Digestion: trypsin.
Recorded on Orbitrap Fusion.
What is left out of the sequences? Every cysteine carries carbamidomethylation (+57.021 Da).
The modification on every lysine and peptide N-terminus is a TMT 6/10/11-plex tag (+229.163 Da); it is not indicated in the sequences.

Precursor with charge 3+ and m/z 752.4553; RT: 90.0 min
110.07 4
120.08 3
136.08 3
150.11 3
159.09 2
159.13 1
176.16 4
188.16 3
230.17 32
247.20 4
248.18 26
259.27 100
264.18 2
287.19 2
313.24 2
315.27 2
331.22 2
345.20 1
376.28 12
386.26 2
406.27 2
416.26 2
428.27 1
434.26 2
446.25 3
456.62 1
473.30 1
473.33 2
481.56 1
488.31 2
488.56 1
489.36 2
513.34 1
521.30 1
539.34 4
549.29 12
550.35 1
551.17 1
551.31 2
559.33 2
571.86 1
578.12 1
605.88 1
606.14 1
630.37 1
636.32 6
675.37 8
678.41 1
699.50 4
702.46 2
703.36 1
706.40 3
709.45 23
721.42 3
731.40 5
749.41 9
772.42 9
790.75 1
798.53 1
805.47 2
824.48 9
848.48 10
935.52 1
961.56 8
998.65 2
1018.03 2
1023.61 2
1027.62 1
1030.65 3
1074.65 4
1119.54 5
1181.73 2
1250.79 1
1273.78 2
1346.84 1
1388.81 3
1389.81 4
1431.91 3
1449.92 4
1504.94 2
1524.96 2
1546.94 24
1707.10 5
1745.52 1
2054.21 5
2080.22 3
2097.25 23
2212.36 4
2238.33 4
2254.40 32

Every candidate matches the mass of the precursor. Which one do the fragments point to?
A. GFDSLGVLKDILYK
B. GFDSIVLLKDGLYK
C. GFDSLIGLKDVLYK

Choose B, GFDSIVLLKDGLYK. Count of matched b and y ions: 9 for A, 16 for B and 8 for C.

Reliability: 0.99
Peaks accounted for:
tag ion 230.17
b10 1546.94
y4 709.45
y1 376.28
b3 549.29
b6 848.48
y5 824.48
b5 749.41
b7 961.56
b4 636.32
b5-H2O 731.40
y11 1707.10
b8 1074.65
y2 539.34
Imm-Y 136.08
Imm-F 120.08
b9 1431.91
a5 721.42
b1 287.19
y6 1181.73
a2 406.27
b2 434.26
a3 521.30